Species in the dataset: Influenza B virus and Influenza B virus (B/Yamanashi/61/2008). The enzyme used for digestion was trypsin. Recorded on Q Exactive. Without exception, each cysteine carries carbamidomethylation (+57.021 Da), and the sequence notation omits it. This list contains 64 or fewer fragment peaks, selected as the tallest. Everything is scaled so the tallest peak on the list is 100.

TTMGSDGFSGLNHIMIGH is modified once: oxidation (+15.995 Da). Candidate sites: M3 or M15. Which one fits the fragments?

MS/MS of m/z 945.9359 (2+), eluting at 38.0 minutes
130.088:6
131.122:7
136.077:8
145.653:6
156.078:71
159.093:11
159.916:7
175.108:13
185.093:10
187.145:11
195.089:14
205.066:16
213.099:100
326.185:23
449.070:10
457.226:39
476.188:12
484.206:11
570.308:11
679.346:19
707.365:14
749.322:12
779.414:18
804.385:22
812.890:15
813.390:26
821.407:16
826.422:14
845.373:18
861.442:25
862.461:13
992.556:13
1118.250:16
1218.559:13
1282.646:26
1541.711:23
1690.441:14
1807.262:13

A fit to y4 at 457.226, y12 at 1282.646 and y15 at 1541.711 is obtained with M3 and not with M15. TTM[Oxidation]GSDGFSGLNHIMIGH, modified at M3.

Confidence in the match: 99%
Peak identities:
- 213.099: y2
- 156.078: y1
- 457.226: y4
- 1282.646: y12
- 326.185: y3
- 1541.711: y15
- 804.385: y7-17
- 205.066: internal M[Oxidation]G
- 821.407: y7
- 195.089: y2-18
- 707.365: y6
- 175.108: a2
- 476.188: b5-18
- 570.308: y5
- 185.093: b2-18